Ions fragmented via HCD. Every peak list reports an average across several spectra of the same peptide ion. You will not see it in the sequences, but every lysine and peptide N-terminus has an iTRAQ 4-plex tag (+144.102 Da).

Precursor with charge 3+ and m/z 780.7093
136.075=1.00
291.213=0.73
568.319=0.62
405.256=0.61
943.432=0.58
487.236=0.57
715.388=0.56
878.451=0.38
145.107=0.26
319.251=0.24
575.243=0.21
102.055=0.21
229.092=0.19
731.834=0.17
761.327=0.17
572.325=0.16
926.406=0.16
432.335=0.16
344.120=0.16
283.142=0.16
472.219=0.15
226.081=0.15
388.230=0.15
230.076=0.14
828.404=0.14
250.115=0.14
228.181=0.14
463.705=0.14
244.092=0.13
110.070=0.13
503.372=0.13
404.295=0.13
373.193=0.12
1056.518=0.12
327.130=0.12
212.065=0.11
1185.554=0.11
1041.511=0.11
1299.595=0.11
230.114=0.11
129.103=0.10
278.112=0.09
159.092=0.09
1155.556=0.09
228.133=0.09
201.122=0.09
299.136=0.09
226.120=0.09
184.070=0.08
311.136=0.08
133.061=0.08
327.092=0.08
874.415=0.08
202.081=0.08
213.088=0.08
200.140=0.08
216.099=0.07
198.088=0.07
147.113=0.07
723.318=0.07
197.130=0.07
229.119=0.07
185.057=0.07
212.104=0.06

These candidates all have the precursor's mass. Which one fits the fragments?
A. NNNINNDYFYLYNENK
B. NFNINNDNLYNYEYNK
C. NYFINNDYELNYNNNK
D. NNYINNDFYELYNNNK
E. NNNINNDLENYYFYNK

E; NNNINNDLENYYFYNK. Ion matches (b and y): 7 for A, 4 for B, 3 for C, 4 for D and 14 for E.

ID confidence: high
What each peak is: Imm-E 102.06, Imm-Y 136.08, tag ion 145.11, internal-NI-28 200.14, internal-DL-28 201.12, internal-ND-28 202.08, internal-EN-28 216.10, internal-EN-18 226.08, internal-NI 228.13, internal-NN 229.09, internal-DL 229.12, internal-ND 230.08, internal-EN 244.09, internal-NY-28 250.12, internal-NY 278.11, internal-YF-28 283.14, y1 291.21, internal-YY-28 299.14, internal-YF 311.14, internal-YY 327.13, internal-NND 344.12, b2 373.19, y2-17 388.23, y2 405.26, b3 487.24, y3 568.32, y4 715.39, b6 828.40, y5 878.45, b7-17 926.41, b7 943.43, y6 1041.51, b8 1056.52, y7 1155.56, b9 1185.55, b10 1299.60